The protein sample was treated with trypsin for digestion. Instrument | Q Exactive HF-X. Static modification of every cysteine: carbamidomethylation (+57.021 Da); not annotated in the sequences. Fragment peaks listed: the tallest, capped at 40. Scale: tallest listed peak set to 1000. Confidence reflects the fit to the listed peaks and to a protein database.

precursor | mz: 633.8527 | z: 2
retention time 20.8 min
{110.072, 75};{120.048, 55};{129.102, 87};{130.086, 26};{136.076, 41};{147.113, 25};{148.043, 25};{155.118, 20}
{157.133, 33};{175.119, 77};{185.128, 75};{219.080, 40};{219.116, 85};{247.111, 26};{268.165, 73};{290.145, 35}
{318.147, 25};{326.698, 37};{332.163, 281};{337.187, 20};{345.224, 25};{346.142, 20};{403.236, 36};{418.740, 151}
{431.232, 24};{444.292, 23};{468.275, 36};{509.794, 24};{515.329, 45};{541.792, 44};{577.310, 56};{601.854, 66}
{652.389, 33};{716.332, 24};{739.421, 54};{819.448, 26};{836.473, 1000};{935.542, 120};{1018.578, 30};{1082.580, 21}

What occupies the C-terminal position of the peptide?
That is arginine (R).

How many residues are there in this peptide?
Peptide length = 12 residues.

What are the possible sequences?
LAM[Oxidation]VPSHAVVAR (confidence 0.99)

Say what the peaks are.
ion	m/z
y(1)	175.119
y(3)	345.224
y(4)	444.292
y(5)	515.329
y(6)	652.389
y(6)++	326.698
y(7)	739.421
y(8)	836.473
y(8)++	418.740
y(9)	935.542
y(9)++	468.275
y(10)	1082.580
y(10)++	541.792
y(11)++	577.310
b(2)	185.128
b(3)	332.163
b(4)	431.232
y(8)-NH3	819.448
y(10)-CH4SO	1018.578
y(10)-CH4SO++	509.794
b(3)-CH4SO	268.165
a(2)	157.133
a(4)	403.236
precursor-CH4SO++	601.854
internal AM[Oxidation]	219.080
internal M[Oxidation]V-CO	219.116
internal M[Oxidation]V	247.111
internal AM[Oxidation]V	318.147
immonium H	110.072

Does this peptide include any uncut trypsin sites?
Zero missed sites.

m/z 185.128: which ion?
m/z 185.128 is identified as b(2), representing the first 2 residues (LA), charge 1+.

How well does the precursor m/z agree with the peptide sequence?
We calculate m/z 633.8530, so the error is -0.5 ppm.